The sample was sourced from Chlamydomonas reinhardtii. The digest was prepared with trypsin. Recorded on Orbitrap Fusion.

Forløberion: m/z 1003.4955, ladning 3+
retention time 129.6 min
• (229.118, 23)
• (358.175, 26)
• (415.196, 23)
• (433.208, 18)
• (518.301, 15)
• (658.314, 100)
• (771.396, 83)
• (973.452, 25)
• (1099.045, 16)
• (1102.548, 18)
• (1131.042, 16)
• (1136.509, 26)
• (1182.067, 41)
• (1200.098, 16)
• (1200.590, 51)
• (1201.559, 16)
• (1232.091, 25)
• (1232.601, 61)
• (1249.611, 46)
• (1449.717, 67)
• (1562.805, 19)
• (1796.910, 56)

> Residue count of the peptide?
It has 26 residues.

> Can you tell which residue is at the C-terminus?
Arginine, symbol R.

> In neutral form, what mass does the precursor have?
3007.465 Da, where the mass equals 3 times (m/z − 1.00728).

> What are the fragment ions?
mz,ion
229.118,b2
358.175,b3-H2O
415.196,b4-H2O
433.208,b4
658.314,y5
771.396,y6
973.452,y8
1099.045,y19-CH4SO++
1102.548,y18++
1131.042,y19++
1136.509,y9
1200.098,y21-CH4SO++
1232.091,y21++
1232.601,y21++ isotope
1249.611,y10
1449.717,y12
1562.805,y13
1796.910,y15

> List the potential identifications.
EVFGITTGPYM[Oxidation]PHLSLLYSDIPQEER (95%)

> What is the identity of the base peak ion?
The identity of the m/z 658.314 peak is y5: the last 5 residues (PQEER), charge 1+.

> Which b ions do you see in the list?
b2 and b4.

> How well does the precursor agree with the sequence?
A theoretical m/z of 1003.4952 puts the error at +0.3 ppm.